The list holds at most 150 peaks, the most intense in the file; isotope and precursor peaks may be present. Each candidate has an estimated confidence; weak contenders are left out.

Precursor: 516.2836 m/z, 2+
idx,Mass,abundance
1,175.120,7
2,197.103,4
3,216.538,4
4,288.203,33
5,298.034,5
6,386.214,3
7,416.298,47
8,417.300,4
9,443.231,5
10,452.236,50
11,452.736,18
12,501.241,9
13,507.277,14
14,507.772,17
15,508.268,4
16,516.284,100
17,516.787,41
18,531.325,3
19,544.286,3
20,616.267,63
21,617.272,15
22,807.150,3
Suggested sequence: GRTADDIRK
Estimated confidence: secure
Modifications: none
Theoretical neutral mass: 1030.5520 Da
Precursor mass error: +0.7 ppm
Backbone bonds with an ion: 4 of 8
Source protein: Pyridoxamine 5'-phosphate oxidase N-terminal domain-containing protein (FRAAL4255, Q0RHX6)
Position in protein: 102-110
Organism: Frankia alni
Measured neutral mass: 1030.553 Da
Order not shown by the fragments: G1-A4, I7-R8
Peak assignments:
197.103	b2-NH3
386.214	b4
416.298	y3
417.300	y3 13C
443.231	b8 2+
501.241	b5
507.277	precursor-H2O 2+
507.772	precursor-NH3 2+
516.284	precursor 2+
516.787	precursor 2+ 13C
531.325	y4
616.267	b6
617.272	b6 13C

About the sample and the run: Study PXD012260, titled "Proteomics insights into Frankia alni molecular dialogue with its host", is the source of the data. This sample is of Frankia alni ACN14a origin. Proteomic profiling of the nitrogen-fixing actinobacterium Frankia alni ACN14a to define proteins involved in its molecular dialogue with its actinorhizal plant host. Peptides were produced with trypsin as the protease. Tandem mass spectra were obtained on Q Exactive.